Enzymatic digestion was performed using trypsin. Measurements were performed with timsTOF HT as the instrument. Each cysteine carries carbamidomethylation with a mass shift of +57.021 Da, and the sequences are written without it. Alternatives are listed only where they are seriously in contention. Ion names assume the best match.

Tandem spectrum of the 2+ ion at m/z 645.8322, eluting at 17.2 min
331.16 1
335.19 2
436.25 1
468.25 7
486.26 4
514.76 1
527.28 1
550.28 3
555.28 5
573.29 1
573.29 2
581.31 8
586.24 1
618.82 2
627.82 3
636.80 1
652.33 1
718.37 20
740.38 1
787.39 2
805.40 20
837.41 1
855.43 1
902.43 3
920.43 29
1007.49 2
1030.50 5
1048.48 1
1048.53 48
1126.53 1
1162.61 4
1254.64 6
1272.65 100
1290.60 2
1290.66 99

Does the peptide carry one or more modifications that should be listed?
Yes, the peptide bears deamidation on N4.

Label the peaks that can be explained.
y(3) at 335.19, y(4) at 436.25, y(5) at 550.28, y(7) at 718.37, y(8) at 805.40, y(9) at 920.43, y(10) at 1048.53, y(11)^2+ at 581.31, b(4) at 486.26, b(5) at 573.29, b(8) at 855.43, y(8)-18 at 787.39, y(9)-18 at 902.43, y(10)-18 at 1030.50, b(4)-18 at 468.25, b(5)-18 at 555.28, b(6)-18 at 652.33, b(8)-18 at 837.41, b(11)-18 at 1126.53, parent at 1290.66

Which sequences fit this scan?
EIKN[Deamidated]SPANTSTK
P(correct): 0.99
Close rivals: none

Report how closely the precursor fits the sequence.
The mass error is +2.7 ppm, as the calculated m/z is 645.8304.

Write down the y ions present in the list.
y3, y4, y5, y7, y8, y9, y10 and y11.